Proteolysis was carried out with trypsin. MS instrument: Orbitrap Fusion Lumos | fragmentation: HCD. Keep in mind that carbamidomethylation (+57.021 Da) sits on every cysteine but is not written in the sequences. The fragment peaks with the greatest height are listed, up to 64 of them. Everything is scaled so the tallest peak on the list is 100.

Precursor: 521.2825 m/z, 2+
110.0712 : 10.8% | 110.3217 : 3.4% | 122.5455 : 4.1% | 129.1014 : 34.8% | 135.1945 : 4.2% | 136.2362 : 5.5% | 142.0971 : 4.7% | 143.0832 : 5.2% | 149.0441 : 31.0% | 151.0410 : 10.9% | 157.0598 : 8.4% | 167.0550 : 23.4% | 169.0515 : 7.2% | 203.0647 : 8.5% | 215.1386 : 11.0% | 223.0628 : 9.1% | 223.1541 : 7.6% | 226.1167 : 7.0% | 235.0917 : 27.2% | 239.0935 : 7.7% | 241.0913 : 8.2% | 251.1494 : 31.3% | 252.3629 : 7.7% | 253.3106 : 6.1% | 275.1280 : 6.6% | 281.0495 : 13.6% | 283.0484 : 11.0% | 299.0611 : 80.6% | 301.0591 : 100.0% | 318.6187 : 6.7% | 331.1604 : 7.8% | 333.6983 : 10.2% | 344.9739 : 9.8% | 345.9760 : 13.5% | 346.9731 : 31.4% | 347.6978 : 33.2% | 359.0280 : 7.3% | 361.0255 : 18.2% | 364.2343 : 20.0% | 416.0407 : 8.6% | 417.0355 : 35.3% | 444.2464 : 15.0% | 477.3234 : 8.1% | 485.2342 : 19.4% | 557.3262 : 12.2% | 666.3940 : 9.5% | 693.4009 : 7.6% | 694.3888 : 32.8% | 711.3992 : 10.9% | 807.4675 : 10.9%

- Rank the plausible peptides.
    SDKIIHLTD - 0.98

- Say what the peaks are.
  110.0712 (immonium H); 203.0647 (b2); 235.0917 (y2); 331.1604 (b3); 347.6978 (b6^2+); 364.2343 (internal-IIH); 444.2464 (b4); 485.2342 (y4); 557.3262 (b5); 666.3940 (a6); 693.4009 (y6-H2O); 694.3888 (b6); 711.3992 (y6); 807.4675 (b7)